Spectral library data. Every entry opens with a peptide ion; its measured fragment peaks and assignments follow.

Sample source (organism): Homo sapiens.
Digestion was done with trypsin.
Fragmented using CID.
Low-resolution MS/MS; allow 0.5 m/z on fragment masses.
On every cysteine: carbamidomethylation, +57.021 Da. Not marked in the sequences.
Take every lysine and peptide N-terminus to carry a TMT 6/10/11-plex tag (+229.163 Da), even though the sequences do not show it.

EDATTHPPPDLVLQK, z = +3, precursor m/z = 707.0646
(618.7 999) [y9²⁺]; (884.3 275) [b6]; (885.3 228); (689.2 187); (698.5 170) [y4-H2O];
(570.1 133) [y8²⁺]; (646.1 127) [b4 or b10²⁺]; (578.2 105); (679.3 102); (662.9 101);
(376.2 88) [y1]; (857.3 80); (617.3 69) [y3]; (829.4 65) [y5]; (504.2 65) [y2];
(867.4 63); (866.3 62) [b6-H2O]; (747.3 61) [b5]; (675.2 52); (545.3 51);
(830.5 49); (886.2 48); (610.1 47); (840.3 44); (507.2 43);
(748.3 41); (823.9 41); (690.3 41); (474.2 39) [b2]; (443.2 39);
(1139.5 37); (557.2 36); (856.2 36); (588.2 35) [b9²⁺]; (729.2 35) [b5-H2O];
(685.3 35); (505.2 34); (661.2 34); (691.1 34); (672.3 33);
(491.4 32); (1072.4 32); (808.8 31); (676.1 31); (687.2 29);
(560.1 29); (433.3 29); (394.1 29); (343.2 28); (1138.5 28) [y8];
(752.3 28); (230.2 28); (682.6 28); (605.2 28); (671.2 28);
(407.2 27); (872.9 27); (442.5 27); (1041.5 26) [y7]; (695.2 26);
(638.0 26); (377.2 26) [y1 13C]; (1236.6 25); (587.2 25)
Confidence: very strong

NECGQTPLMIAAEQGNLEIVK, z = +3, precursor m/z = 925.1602
(1029.5 999) [b17²⁺]; (376.2 616) [y1]; (524.4 519); (475.2 464) [y2]; (1150.7 439);
(717.4 367) [y4]; (907.7 357); (1045.6 353); (1200.5 345); (1094.0 316) [b18²⁺];
(588.3 284) [y3]; (1199.7 261) [b20²⁺]; (1072.4 253); (877.0 224); (1001.5 224) [y7];
(875.5 223); (723.1 220) [b11²⁺]; (718.4 194) [y4 13C]; (1002.6 182) [y7 13C]; (1352.7 178);
(677.0 177); (904.2 160); (916.5 159); (758.6 152) [b12²⁺]; (915.5 148) [b15²⁺];
(1374.7 138) [b10 13C]; (687.2 137) [b10²⁺]; (1373.7 136) [b10]; (1085.2 136); (1159.6 134);
(1727.8 133); (818.2 131) [b5]; (1143.6 129); (1191.2 122); (944.5 122) [y6];
(589.3 121) [y3 13C]; (476.2 121) [y2 13C]; (788.2 119); (823.0 116) [y13²⁺ or b13²⁺]; (1129.5 116) [b8];
(565.3 116) [y8²⁺ or b8²⁺]; (914.1 114); (1141.5 112); (901.3 108) [b6-H2O]; (898.1 107);
(1130.9 107); (377.3 101) [y1 13C]; (1315.1 95); (887.1 87) [b14²⁺]; (1260.5 86) [b9];
(1261.6 86) [b9 13C]; (668.9 84); (1444.6 82) [b11]; (630.6 81); (909.3 80);
(631.3 79); (1173.1 78); (830.3 76) [y5]; (1445.7 76) [b11 13C]; (473.0 72);
(812.2 70); (813.3 70); (688.1 68); (1113.6 68)
Confidence: very strong